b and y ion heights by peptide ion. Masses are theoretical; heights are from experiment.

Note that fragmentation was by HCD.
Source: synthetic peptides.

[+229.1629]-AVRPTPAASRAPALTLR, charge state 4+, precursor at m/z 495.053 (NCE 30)
175.119	44	y1
278.692	61	b3++
288.203	2	y2
301.207	5	b1
327.218	2	b4++
335.716	20	y6++
371.235	2	y7++
377.742	7	b5++
389.251	6	y3
400.276	11	b2
408.579	15	y12+++
412.917	62	b10+++
436.596	17	b11+++
461.787	7	b7++
474.612	2	y14+++
492.626	10	b13+++
492.801	2	y9++
497.306	16	b8++
502.335	16	y4
528.320	12	y10++
530.321	17	b14+++
540.822	12	b9++
556.377	4	b3
563.838	13	y11++
564.004	44	b15+++
573.372	14	y5
601.698	49	b16+++
612.365	100	y12++
662.888	5	y13++
670.425	51	y6
702.917	5	b12++
711.415	62	y14++
738.436	4	b13++
741.462	23	y7
845.502	8	b15++

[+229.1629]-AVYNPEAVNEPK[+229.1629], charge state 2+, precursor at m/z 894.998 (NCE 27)
301.207	19	b1
376.276	4	y1
400.276	38	b2
473.328	100	y2
556.811	6	y8++
563.339	28	b3
602.371	13	y3
677.382	64	b4
716.414	27	y4
774.435	4	b5
815.482	12	y5
903.477	15	b6
974.514	17	b7
1015.562	3	y7
1073.583	16	b8
1112.615	44	y8
1187.626	7	b9
1226.658	15	y9
1316.668	33	b10
1389.721	11	y10
1488.790	4	y11

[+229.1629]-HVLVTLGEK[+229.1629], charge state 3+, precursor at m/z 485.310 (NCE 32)
233.652	5	b2++
290.194	23	b3++
338.216	2	y4++
339.729	15	b4++
367.229	14	b1
376.276	22	y1
390.252	13	b5++
446.795	2	b6++
466.298	38	b2
475.305	2	b7++
505.318	18	y2
562.340	100	y3
579.382	42	b3
675.424	21	y4
678.450	18	b4
776.472	18	y5
779.498	12	b5
875.540	3	y6

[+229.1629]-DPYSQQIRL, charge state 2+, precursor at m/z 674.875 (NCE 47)
288.203	14	y2
345.197	100	b1
401.287	4	y3
442.250	21	b2
529.346	3	y4
605.313	23	b3
657.404	2	y5
692.345	12	b4
744.436	4	y6
820.404	9	b5
907.500	2	y7
948.462	3	b6
1004.552	27	y8

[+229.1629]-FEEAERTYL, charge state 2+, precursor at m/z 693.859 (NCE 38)
132.102	11	y1
295.165	39	y2
377.239	54	b1
496.256	93	b6++
506.281	59	b2
546.780	23	b7++
552.314	48	y4
628.311	26	b8++
635.324	100	b3
706.361	95	b4
752.394	44	y6
835.404	77	b5
881.436	42	y7
1010.479	45	y8

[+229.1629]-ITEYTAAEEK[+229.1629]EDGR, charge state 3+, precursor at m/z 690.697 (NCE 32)
175.119	8	y1
232.140	100	y2
343.254	15	b1
347.167	9	y3
417.238	10	y5++
444.302	3	b2
476.210	1	y4
481.759	13	y6++
546.280	2	y7++
573.345	11	b3
581.799	2	y8++
617.317	4	y9++
667.841	5	y10++
736.408	7	b4
749.373	9	y11++
797.940	8	b10++
813.894	4	y12++
833.468	1	y5
837.456	5	b5
862.461	12	b11++
864.418	19	y13++
908.493	5	b6
919.975	83	b12++
948.486	10	b13++
962.510	1	y6
979.530	3	b7
1091.553	2	y7
1108.572	2	b8
1237.615	2	b9

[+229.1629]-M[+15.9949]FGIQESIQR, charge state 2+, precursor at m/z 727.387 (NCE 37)
175.119	100	y1
303.178	17	y2
377.206	18	b1
416.262	16	y3
503.294	70	y4
524.274	4	b2
581.295	18	b3
632.336	14	y5
694.380	22	b4
760.395	24	y6
822.438	10	b5
873.479	13	y7
930.500	51	y8
951.481	7	b6
1038.513	9	b7
1077.569	73	y9

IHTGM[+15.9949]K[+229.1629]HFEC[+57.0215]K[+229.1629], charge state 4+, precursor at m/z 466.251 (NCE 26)
251.150	25	b2
350.862	1	b7+++
352.198	2	b3
376.276	3	y1
399.885	2	b8+++
406.712	4	y4++
442.899	2	b9+++
457.260	3	b6++
475.242	2	y5++
504.269	10	y8+++
525.789	4	b7++
536.306	9	y2
537.951	100	y9+++
583.637	20	y10+++
665.349	6	y3
812.417	3	y4

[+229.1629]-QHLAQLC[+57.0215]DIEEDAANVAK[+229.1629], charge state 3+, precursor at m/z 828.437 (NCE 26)
358.229	2	b1
376.276	28	y1
404.237	17	b5++
447.313	100	y2
460.779	11	b6++
495.288	7	b2
540.795	7	b7++
546.381	28	y3
598.308	78	b8++
608.372	9	b3
654.850	26	b9++
660.424	54	y4
679.409	11	b4
719.372	39	b10++
731.461	37	y5
783.893	24	b11++
802.498	15	y6
807.467	13	b5
841.406	72	b12++
876.925	59	b13++
912.443	35	b14++
917.525	17	y7
920.552	11	b6
969.465	33	b15++
1018.999	30	b16++
1046.568	13	y8
1054.518	4	b17++
1080.582	2	b7
1175.611	13	y9
1195.609	7	b8
1308.693	7	b9
1437.736	2	b10

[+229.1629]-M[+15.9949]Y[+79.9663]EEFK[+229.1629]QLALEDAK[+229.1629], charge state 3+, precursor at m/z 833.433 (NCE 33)
376.276	49	y1
447.313	100	y2
562.340	29	y3
691.382	33	y4
691.827	15	b6++
737.456	13	y9++
755.856	15	b7++
804.466	40	y5
810.990	30	y10++
847.917	38	b9++
875.504	57	y6
878.320	9	b4
904.459	13	b10++
968.980	10	b11++
988.588	15	y7
1026.494	36	b12++
1061.547	7	y13++
1062.012	15	b13++
1116.646	12	y8